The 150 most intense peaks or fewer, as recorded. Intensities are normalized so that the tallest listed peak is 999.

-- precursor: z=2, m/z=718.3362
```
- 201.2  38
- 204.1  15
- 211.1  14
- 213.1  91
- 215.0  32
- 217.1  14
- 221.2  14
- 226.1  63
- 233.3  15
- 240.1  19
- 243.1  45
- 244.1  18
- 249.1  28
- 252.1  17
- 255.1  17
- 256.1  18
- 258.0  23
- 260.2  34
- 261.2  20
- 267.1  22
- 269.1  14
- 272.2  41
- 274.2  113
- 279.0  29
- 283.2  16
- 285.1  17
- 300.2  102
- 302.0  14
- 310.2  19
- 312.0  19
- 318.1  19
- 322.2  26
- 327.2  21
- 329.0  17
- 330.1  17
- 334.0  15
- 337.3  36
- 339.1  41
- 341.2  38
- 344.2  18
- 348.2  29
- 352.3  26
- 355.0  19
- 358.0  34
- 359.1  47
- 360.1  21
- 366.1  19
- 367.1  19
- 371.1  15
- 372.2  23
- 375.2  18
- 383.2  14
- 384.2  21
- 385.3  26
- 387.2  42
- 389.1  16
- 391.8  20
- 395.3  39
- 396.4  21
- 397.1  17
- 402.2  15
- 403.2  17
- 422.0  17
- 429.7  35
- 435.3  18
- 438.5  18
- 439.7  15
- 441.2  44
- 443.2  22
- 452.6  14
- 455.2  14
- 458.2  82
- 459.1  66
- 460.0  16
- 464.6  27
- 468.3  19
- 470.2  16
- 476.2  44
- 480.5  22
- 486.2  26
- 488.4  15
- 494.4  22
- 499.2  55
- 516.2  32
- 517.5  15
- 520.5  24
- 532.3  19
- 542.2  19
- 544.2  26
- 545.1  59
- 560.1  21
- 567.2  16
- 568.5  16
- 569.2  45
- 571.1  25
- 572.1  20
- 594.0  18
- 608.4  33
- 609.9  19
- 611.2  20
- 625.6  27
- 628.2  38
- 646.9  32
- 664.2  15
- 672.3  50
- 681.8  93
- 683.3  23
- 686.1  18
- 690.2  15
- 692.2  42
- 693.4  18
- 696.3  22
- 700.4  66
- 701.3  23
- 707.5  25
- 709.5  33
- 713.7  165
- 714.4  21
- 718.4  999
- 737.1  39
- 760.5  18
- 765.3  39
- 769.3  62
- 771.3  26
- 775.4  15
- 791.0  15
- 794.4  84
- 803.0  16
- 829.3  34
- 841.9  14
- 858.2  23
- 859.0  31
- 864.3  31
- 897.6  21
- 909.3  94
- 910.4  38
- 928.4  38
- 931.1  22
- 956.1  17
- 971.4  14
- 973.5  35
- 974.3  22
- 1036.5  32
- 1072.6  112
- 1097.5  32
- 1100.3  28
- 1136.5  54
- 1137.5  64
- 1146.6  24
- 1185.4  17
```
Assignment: DAIYDSVNVHM[Oxidation]R
Confidence in the match: 0.90
Theoretical neutral mass: 1434.6562 Da | Cleavages seen: 5 of 11 | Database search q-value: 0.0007 | From protein: Asparagine synthetase [glutamine-hydrolyzing] 1 (asnB, P54420) | Measured neutral mass: 1434.658 Da | Order not fixed by the main ion series: D1-I3, D5-S6, N8-H10, M11-R12
Explained peaks:
| m/z | ion |
|---|---|
| 272.2 | a_3 |
| 300.2 | b_3 |
| 322.2 | y_2 |
| 435.3 | a_4 |
| 672.3 | y_5 |
| 709.5 | precursor-H2O^2+ |
| 771.3 | y_6 |
| 973.5 | y_8 |
| 974.3 | y_8 M+1 |
| 1136.5 | y_9 |

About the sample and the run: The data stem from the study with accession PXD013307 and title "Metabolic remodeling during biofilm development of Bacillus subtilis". Species: Bacillus subtilis subsp. subtilis NCIB 3610 = ATCC 6051 = DSM 10. The sample: strain: NCIB 3610; material: pellicle biofilm cells; time: 32 h. Peptides were generated by digestion with trypsin. Ions fragmented via HCD. The fragment scans are low resolution (about ±0.5 m/z).